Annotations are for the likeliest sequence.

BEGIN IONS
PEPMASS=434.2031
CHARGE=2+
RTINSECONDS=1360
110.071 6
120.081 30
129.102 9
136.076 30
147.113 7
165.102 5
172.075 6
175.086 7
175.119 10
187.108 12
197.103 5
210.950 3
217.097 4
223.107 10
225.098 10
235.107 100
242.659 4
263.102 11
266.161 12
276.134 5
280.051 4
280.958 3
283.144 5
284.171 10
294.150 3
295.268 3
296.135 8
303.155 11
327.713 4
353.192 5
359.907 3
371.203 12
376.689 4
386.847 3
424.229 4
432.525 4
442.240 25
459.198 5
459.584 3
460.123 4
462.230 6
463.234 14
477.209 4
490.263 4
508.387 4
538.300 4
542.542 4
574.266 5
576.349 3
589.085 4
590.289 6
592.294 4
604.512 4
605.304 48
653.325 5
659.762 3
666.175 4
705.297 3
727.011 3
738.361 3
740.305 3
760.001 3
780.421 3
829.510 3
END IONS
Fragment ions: 235.107 = a2; 605.304 = y5; 136.076 = immonium Y; 120.081 = immonium F; 442.240 = y4; 371.203 = y3; 266.161 = y2-H2O; 263.102 = b2; 303.155 = y5++; 225.098 = SH internal; 284.171 = y2; 129.102 = y1-H2O; 296.135 = ASH internal; 147.113 = y1; 110.071 = immonium H; 197.103 = SH-CO internal; 459.198 = YASH internal; 353.192 = y3-H2O; 424.229 = y4-H2O; 376.689 = y6++; 294.150 = y5-H2O++
Match: DFYASHK
Confidence in the match: 99%
Modifications: none; Elemental formula: C40H54N10O12; Explained intensity: 64%; From protein: Glutathione S-transferase (CHLRE_02g142200v5, A0A2K3E438); Location: 125-131; Organism: Chlamydomonas reinhardtii; Precursor neutral mass: 866.392 Da; Residues the ladder does not order: none

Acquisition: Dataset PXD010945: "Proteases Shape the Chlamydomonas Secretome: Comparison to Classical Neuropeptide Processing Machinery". The material is from Chlamydomonas reinhardtii. Sample details: material: soluble secretome of mating gametes; extract: SDS-PAGE gel slice, tryptic digest. Proteins were cut into peptides with trypsin. Acquisition instrument: Orbitrap Fusion.